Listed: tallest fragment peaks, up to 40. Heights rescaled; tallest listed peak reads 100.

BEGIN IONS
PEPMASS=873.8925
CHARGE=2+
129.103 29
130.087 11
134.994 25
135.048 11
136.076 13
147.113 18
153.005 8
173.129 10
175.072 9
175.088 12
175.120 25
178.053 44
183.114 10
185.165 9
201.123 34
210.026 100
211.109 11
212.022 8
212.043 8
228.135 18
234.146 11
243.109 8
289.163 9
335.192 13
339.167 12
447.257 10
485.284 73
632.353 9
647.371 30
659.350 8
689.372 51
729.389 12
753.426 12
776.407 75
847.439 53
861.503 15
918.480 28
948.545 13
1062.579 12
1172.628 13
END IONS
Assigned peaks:
y1-H2O 129.10
y1-NH3 130.09
y1 147.11
b2 175.07
y4 447.26
y8-H2O 847.44
y9-H2O 918.48
Ranked matches:
#1 SSLDSSM[Oxidation]SASSMISNVK (50%)
#2 SSLDSSMSASSM[Oxidation]ISNVK (10%)
#3 something else (40%)
Localization is not certain.

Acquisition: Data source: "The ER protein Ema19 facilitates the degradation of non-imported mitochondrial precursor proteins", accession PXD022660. Organisms in this study: Chlamydomonas reinhardtii and Saccharomyces cerevisiae. Yeast grown in full glucose medium, glass-bead lysis, GFP-Trap pull-down, on-bead trypsin digest, C18 stage tips; 30 cm C18 column, 90 min gradient, Q Exactive HF, data-dependent top15 HCD. Conditions of this sample: material: cell lysate; medium: full medium with 2% glucose; extract: GFP-Trap co-immunoprecipitation, on-bead tryptic digest. Digested with trypsin. Analysis was carried out on Q Exactive HF. These are deconvoluted peaks, so an ion of higher charge, the precursor included, can appear at its 1+ m/z.